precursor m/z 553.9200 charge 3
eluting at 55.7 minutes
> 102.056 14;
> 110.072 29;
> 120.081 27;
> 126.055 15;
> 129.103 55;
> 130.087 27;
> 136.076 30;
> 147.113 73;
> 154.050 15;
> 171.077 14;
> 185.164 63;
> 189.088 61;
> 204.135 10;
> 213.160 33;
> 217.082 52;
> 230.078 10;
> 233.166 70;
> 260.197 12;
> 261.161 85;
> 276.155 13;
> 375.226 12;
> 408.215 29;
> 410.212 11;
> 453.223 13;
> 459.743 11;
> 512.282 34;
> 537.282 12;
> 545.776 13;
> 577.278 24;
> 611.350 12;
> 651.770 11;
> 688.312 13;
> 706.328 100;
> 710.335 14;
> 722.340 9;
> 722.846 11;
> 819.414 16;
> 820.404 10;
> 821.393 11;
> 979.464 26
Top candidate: SENNSSN[+0.9840]SDIVHVEK (0.35); else SENN[+0.9840]SSNSDIVHVEK (0.30); else SEN[+0.9840]NSSNSDIVHVEK (0.25)
These differ only in where the modification sits.
From protein: Bcl-2-like protein 13 (BCL2L13, Q9BXK5) | Residues: 298-312 | Species: Homo sapiens | Measured neutral mass: 1658.738 Da
Assigned peaks for the first candidate: E immonium (102.056), H immonium (110.072), y1-H2O (129.103), y1-NH3 (130.087), y1 (147.113), a2 (189.088), b2 (217.082), y2 (276.155), y3 (375.226), y4 (512.282), y5 (611.350), y13 2+ (722.340), y13 2+ 13C (722.846)

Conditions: The sample material stems from Homo sapiens. Sample details: method: Q Exactive, LC-MS/MS. Proteolysis was carried out with trypsin. Fragmented by HCD.